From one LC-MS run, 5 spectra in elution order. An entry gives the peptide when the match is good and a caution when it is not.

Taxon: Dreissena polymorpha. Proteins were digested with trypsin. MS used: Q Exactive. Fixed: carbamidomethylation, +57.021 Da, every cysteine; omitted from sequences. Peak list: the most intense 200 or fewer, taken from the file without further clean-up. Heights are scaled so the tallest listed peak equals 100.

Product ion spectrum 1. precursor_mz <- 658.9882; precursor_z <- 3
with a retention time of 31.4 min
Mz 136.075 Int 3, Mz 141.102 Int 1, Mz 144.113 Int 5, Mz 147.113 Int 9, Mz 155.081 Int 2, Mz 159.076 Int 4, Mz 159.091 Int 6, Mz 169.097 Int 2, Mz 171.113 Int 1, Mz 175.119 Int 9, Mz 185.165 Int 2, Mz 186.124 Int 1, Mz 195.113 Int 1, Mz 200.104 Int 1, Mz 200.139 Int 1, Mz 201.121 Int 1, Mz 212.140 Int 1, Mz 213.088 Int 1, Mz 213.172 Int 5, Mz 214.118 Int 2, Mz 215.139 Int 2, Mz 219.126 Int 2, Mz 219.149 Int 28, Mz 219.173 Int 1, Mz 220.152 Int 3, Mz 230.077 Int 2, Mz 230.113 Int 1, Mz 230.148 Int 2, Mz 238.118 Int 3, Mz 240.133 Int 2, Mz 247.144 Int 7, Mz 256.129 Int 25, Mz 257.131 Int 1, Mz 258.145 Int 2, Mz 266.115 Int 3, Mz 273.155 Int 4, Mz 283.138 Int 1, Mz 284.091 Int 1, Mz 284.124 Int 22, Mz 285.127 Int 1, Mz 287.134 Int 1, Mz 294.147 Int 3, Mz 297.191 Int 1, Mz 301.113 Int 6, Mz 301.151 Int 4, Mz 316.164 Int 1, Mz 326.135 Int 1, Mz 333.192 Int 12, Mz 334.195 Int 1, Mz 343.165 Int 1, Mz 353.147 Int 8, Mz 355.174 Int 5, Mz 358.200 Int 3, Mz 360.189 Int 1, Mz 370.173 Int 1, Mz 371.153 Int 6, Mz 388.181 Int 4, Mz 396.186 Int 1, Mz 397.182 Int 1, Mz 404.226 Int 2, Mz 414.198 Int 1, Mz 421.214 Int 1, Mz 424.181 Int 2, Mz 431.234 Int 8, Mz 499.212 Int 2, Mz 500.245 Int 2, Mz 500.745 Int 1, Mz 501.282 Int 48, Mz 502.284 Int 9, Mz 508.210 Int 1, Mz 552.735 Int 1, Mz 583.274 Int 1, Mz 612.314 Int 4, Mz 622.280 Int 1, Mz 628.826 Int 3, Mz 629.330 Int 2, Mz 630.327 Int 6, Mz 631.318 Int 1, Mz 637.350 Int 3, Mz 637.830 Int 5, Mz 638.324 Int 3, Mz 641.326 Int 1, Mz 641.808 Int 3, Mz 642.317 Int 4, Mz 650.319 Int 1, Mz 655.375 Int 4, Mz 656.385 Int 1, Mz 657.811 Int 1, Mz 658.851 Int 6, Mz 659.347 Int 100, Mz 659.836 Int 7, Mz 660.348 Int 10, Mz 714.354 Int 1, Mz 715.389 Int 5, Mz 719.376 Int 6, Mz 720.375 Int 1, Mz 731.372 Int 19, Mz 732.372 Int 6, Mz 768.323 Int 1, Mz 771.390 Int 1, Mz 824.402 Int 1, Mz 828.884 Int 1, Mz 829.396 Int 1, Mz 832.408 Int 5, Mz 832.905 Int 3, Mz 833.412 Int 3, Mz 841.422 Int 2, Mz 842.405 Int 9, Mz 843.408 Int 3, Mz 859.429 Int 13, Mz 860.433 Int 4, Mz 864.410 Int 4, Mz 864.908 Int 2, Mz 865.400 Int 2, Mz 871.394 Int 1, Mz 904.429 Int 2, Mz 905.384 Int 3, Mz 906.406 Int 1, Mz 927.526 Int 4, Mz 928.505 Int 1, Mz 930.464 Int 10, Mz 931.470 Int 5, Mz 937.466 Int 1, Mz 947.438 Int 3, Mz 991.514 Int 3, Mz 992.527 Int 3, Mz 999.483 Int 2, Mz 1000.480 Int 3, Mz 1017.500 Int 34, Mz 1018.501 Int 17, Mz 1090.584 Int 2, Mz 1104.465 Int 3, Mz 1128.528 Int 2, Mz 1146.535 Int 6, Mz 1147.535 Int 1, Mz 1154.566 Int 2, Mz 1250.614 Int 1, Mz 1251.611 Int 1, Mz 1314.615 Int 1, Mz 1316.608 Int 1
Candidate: FVADNLCYGSKPAKEM(ox)K with an M+1 precursor - 70%
Peak assignments:
ion	m/z
a2	219.149
y1	147.113
b2	247.144
y6	719.376
b15-NH3++	832.408
b6-H2O	642.317
y15++	864.410
y6-CH4SO	655.375
y9-CH4SO	927.526
y2	294.147
Imm-Y	136.075
y9	991.514
b15-NH3++ isotope	832.905
b15-NH3++ 2nd isotope	833.412
a2 isotope	220.152
y10-CH4SO	1090.584
y15++ isotope	864.908
y10	1154.566
y2-CH4SO	230.148
y14++	828.884
y11-CH4SO	1250.614
y11	1314.615
y6 isotope	720.375
y11-CH4SO isotope	1251.611
y13++	771.390
y12++	714.354
y6++	360.189

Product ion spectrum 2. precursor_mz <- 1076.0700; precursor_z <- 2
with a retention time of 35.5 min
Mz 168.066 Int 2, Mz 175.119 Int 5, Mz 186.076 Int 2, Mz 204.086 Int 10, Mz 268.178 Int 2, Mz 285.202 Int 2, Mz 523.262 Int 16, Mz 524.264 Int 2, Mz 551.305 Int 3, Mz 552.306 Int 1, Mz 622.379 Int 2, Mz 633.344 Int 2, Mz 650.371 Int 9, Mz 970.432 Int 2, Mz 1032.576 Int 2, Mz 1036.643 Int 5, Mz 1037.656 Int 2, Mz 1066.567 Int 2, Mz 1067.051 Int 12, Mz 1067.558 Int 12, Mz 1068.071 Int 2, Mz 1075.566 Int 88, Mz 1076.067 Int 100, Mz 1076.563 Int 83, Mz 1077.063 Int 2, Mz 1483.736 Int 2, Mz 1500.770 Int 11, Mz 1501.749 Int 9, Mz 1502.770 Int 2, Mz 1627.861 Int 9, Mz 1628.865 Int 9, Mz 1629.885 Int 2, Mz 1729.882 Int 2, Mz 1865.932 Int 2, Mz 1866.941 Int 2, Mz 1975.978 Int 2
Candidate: KRHEVPPHVFAITDNAYR with an M+1 precursor - 90%
Peak assignments:
ion	m/z
prec++ isotope	1076.067
prec++	1075.566
prec++ 2nd isotope	1076.563
y4	523.262
prec-NH3++ isotope	1067.558
prec-NH3++	1067.051
y13	1500.770
b14	1627.861
b14 isotope	1628.865
b5	650.371
y1	175.119
b4	551.305
y16 isotope	1866.941
b5-NH3	633.344
b2	285.202
y4 isotope	524.264
y16	1865.932
prec++ 3rd isotope	1077.063
y13-NH3	1483.736
prec-H2O++	1066.567
b2-NH3	268.178
b17	1975.978
a5	622.379
b4 isotope	552.306

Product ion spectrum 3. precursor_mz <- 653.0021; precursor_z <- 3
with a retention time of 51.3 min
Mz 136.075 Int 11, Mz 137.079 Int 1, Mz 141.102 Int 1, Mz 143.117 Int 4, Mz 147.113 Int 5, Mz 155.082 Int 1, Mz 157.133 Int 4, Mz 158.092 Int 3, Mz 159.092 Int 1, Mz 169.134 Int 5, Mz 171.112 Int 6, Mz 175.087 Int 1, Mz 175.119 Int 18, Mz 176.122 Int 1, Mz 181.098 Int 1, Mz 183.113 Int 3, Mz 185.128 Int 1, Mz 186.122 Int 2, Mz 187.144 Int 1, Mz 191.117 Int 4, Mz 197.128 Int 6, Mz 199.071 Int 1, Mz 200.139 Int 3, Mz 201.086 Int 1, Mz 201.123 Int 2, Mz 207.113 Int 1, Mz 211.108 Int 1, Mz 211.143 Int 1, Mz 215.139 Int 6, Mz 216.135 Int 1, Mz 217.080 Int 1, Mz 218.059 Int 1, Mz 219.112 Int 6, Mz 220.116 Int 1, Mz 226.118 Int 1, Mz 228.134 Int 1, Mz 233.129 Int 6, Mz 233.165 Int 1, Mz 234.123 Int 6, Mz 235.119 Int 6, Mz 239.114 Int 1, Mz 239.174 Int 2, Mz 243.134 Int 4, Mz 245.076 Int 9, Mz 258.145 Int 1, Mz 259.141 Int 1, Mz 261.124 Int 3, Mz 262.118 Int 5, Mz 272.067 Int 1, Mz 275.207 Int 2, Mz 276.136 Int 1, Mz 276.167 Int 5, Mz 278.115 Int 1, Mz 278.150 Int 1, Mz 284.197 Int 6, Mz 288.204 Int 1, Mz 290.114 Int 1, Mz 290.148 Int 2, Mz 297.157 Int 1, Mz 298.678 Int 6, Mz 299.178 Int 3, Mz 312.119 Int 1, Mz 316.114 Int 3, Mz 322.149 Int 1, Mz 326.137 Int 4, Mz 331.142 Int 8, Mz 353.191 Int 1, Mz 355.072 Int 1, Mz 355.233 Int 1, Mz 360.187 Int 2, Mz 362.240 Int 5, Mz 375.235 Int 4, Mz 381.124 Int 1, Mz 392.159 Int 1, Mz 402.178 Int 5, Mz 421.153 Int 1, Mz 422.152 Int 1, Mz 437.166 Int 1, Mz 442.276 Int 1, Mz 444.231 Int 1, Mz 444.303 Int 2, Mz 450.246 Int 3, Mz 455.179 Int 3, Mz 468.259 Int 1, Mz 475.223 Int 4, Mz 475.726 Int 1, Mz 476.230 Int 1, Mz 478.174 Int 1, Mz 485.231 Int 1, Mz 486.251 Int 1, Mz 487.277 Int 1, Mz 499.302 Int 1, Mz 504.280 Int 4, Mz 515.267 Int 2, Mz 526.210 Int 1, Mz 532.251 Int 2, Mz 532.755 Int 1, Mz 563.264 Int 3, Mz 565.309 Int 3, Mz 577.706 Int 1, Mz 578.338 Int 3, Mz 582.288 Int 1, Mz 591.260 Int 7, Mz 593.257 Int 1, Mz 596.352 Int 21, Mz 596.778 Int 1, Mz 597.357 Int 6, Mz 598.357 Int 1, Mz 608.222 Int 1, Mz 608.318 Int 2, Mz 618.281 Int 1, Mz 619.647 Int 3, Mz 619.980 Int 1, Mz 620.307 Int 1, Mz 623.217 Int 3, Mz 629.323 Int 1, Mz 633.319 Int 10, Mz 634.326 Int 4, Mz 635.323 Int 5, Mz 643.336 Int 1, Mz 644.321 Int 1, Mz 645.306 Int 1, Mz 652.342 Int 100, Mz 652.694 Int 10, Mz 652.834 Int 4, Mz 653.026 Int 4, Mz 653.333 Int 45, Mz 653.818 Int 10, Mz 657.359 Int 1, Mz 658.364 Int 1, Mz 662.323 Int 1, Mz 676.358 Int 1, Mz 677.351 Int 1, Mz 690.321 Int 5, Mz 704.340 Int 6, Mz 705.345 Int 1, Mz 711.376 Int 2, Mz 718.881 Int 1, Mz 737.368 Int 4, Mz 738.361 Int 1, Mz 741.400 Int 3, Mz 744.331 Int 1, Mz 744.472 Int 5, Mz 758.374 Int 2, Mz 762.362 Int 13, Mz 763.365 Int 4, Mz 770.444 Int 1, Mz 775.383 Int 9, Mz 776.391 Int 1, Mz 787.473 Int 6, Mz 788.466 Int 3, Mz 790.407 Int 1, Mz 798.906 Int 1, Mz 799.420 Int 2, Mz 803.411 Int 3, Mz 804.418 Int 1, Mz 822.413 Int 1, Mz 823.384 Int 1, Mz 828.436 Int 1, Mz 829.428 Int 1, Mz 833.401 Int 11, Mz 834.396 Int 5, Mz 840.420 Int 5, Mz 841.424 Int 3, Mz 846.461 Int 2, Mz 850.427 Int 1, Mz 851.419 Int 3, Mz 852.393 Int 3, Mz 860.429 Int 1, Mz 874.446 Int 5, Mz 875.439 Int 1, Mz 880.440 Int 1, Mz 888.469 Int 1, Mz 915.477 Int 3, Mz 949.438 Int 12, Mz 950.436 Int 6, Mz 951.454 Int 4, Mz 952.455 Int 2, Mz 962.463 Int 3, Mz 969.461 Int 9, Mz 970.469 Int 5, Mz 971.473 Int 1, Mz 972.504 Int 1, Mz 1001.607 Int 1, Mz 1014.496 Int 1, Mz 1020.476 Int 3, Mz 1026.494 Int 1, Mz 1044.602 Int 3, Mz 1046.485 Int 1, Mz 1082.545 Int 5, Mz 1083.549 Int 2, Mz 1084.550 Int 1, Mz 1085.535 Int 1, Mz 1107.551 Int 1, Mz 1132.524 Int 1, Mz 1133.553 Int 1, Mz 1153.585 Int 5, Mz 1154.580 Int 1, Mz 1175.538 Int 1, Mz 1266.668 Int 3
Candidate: VPYCGLLAIEEDPHSKK with an M+1 precursor - 99%
Peak assignments:
ion	m/z
y5	596.352
Imm-Y	136.075
y8	969.461
CGL internal	331.142
PYCGL internal	591.260
GLL internal	284.197
y5 isotope	597.357
PYCGLL internal	704.340
y5++	298.678
b2	197.128
a2	169.134
y10	1153.585
b6	690.321
y9	1082.545
y8 isotope	970.469
y3	362.240
b8	874.446
y1	147.113
y7	840.420
y8-H2O	951.454
PHSK internal	450.246
b7	803.411
y5++ isotope	299.178
y16+++	619.647
y11	1266.668
y5-H2O	578.338
y7 isotope	841.424
b3	360.187
y6	711.376
y9 isotope	1083.549
y2	275.207
y8-H2O isotope	952.455
PYCG internal	478.174
PYC internal	421.153
y10 isotope	1154.580
y15++	880.440
y4	499.302
y8 2nd isotope	971.473
YCG internal	381.124
PYCGLL internal isotope	705.345
y5 2nd isotope	598.357
GLLA internal	355.233
b7 isotope	804.418
y7-NH3	823.384
PHS internal	322.149
y14++	798.906
HSK internal	353.191
y7-H2O	822.413
y9 2nd isotope	1084.550
PYC internal isotope	422.152
Imm-Y isotope	137.079
y8++	485.231
y16+++ isotope	619.980

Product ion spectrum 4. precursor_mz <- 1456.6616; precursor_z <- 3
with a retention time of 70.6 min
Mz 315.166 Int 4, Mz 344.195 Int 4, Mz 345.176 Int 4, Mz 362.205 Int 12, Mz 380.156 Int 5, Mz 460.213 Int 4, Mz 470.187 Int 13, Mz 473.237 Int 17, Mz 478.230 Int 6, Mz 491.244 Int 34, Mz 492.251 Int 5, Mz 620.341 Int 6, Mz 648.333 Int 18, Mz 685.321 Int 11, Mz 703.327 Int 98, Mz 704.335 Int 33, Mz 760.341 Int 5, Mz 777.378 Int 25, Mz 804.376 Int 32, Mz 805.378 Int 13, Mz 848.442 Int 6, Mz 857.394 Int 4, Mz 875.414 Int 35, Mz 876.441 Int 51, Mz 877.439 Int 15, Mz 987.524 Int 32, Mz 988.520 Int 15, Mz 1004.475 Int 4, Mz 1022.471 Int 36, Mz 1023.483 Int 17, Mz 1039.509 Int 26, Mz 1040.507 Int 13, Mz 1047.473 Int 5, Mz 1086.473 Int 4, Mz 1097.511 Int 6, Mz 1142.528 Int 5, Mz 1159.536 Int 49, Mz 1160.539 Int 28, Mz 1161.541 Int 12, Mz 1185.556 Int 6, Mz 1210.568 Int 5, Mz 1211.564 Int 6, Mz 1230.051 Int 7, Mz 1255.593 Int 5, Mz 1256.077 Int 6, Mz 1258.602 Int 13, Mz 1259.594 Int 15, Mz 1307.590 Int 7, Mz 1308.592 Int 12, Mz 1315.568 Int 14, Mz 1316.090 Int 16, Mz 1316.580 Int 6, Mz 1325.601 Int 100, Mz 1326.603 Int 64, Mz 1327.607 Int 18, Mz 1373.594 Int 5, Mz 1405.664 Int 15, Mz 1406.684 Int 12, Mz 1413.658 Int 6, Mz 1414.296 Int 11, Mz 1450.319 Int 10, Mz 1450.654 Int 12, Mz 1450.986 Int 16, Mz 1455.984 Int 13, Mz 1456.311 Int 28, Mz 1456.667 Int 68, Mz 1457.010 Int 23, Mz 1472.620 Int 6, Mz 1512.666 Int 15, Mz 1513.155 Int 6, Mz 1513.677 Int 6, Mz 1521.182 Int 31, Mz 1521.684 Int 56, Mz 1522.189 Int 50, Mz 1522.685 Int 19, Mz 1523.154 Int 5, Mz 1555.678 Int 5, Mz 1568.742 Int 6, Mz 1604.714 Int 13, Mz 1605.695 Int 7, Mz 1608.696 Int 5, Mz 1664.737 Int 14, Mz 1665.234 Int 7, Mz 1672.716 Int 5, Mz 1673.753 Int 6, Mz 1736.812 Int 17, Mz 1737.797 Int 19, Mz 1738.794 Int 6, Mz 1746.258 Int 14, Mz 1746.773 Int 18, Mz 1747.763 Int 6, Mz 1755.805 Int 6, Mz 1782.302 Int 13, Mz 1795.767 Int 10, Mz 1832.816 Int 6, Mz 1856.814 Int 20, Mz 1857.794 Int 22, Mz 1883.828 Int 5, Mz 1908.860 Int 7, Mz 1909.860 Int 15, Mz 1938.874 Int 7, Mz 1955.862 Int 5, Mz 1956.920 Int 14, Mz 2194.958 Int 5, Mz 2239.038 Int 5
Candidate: KGEYGLEVYGNDPAKDGDTYTHVCQ(deam)YFVHFATPDEQSK with an M+1 precursor - 90%
Peak assignments:
ion	m/z
b12	1325.601
y6	703.327
b12 isotope	1326.603
b8	876.441
y10	1159.536
y9	1022.471
y8	875.414
y4	491.244
y6 isotope	704.335
y7	804.376
y10 isotope	1160.539
b9	1039.509
b7	777.378
y15	1857.794
b12 2nd isotope	1327.607
b6	648.333
y30++ isotope	1746.773
b16	1736.812
y9 isotope	1023.483
y4-H2O	473.237
y22++	1316.090
prec-H2O+++ 2nd isotope	1450.986
b18 isotope	1909.860
b8 isotope	877.439
y26-H2O++	1512.666
y12	1405.664
y29++	1664.737
y30++	1746.258
y11	1258.602
b9 isotope	1040.507
b28++	1604.714
PDEQ internal	470.187
y7 isotope	805.378
b31++	1782.302
y10 2nd isotope	1161.541
prec-H2O+++ isotope	1450.654
y3	362.205
b12-NH3	1308.592
y6-H2O	685.321
y31++	1795.767
prec-H2O+++	1450.319
b18	1908.860
y20++	1230.051
b12-H2O	1307.590
y29++ isotope	1665.234
b34++	1938.874
a6	620.341
b4	478.230
b11 isotope	1211.564
y13	1568.742
y26-H2O++ isotope	1513.155
y22++ isotope	1316.580
b32++	1832.816
b26-H2O++	1472.620
b23++	1255.593
b11	1210.568
y18	2194.958
y10-NH3	1142.528
b7-NH3	760.341
y23++	1373.594
y4 isotope	492.251
y17++	1047.473
b4-H2O	460.213
b3	315.166
y9-H2O	1004.475
y8-H2O	857.394
y3-NH3	345.176
y3-H2O	344.195

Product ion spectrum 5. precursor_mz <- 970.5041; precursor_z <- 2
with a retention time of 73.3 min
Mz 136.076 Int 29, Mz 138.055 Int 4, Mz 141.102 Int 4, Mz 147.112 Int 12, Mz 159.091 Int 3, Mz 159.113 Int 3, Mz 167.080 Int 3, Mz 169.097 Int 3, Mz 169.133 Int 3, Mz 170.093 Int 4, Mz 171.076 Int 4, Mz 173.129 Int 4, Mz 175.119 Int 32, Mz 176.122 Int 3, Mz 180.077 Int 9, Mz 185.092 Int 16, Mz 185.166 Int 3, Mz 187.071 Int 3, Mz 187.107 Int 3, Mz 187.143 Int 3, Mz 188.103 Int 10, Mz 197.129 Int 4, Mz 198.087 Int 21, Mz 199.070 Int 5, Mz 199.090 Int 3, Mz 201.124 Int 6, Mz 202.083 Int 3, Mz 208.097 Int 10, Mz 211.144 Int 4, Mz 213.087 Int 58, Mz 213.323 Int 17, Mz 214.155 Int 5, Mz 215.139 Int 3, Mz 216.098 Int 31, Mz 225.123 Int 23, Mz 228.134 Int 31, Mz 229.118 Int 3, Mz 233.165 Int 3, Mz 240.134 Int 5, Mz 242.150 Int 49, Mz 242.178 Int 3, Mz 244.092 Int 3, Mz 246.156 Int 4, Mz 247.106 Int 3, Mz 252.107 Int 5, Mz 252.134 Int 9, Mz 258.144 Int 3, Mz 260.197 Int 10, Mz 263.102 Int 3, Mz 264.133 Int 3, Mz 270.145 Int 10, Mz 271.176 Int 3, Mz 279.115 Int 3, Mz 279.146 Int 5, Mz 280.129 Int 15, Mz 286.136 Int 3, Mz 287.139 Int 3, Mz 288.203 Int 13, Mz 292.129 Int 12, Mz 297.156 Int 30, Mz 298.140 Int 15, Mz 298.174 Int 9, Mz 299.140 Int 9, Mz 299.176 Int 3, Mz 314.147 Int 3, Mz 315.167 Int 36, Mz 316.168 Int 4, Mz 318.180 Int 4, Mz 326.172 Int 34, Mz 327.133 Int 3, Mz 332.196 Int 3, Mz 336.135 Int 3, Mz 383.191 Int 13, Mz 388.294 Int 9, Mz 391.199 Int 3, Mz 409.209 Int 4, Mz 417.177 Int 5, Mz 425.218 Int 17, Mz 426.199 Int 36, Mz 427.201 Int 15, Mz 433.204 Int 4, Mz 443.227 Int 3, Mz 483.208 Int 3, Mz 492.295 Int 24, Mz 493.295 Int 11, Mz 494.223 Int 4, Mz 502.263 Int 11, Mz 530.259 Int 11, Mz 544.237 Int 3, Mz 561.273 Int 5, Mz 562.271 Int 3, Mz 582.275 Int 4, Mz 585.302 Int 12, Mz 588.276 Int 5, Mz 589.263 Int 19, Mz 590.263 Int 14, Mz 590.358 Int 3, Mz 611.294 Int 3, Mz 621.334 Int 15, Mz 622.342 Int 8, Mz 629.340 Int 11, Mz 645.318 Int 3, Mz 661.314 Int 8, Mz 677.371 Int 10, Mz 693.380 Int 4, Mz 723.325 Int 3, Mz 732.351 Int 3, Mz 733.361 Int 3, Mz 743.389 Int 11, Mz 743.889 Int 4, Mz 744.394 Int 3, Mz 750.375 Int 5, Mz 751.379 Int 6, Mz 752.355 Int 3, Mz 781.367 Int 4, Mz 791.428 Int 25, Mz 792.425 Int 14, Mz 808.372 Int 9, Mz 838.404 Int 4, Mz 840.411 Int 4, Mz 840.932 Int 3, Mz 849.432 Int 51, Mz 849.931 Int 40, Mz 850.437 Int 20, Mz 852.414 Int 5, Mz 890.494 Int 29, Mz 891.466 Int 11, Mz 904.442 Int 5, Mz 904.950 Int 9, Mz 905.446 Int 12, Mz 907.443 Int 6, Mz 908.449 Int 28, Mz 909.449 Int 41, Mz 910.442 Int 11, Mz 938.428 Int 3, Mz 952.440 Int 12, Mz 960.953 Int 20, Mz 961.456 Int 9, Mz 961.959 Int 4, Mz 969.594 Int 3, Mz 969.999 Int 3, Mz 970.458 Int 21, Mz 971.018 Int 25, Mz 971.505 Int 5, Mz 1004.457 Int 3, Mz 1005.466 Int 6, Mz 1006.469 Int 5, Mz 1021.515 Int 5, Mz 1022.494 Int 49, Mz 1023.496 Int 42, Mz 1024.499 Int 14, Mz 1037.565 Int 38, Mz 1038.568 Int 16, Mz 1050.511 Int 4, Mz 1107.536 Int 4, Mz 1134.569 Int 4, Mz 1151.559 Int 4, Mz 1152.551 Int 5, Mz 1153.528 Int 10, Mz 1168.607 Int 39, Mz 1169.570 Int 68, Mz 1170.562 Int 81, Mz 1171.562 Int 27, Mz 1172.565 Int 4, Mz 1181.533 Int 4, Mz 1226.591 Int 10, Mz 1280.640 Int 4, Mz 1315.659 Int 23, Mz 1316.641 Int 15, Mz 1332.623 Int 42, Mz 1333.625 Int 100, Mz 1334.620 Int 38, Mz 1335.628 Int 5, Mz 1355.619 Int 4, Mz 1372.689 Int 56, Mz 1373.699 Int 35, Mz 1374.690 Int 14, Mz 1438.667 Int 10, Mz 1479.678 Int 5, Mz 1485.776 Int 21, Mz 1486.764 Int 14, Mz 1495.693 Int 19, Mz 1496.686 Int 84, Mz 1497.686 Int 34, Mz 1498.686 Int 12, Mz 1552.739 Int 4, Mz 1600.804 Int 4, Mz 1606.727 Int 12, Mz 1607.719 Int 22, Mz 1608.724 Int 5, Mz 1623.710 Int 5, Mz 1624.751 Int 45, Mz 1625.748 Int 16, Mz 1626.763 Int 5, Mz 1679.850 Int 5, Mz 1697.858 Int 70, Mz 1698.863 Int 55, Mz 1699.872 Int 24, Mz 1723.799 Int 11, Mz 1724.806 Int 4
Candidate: IQPDIGFMFVNSSDKIK with an M+1 precursor - 99%
Peak assignments:
ion	m/z
b12-NH3 isotope	1333.625
y15	1697.858
y12	1372.689
y15 isotope	1698.863
y15++	849.432
b2	242.150
b12-NH3	1332.623
y15++ isotope	849.931
y10	1168.607
b12-NH3 2nd isotope	1334.620
y9	1037.565
y12 isotope	1373.699
PDI internal	326.172
y8	890.494
y7	791.428
y15 2nd isotope	1699.872
b2-NH3	225.123
y11	1315.659
y13	1485.776
y15++ 2nd isotope	850.437
y9 isotope	1038.568
y7 isotope	792.425
PDIG internal	383.191
y16-NH3++ isotope	905.446
y1	147.112
PDIGF internal	530.259
y13++	743.389
y2	260.197
y6	677.371
y3	388.294
y16-NH3++	904.950
b12-NH3 3rd isotope	1335.628
y16-H2O++	904.442
y15-H2O	1679.850
a2	214.155
y13++ isotope	743.889
y10-NH3	1151.559
IGF internal	318.180
y14	1600.804
b15++	840.411
prec++	969.999
GFMF internal	483.208
y15-NH3++	840.932
y5	590.358
y13++ 2nd isotope	744.394
GFM internal	336.135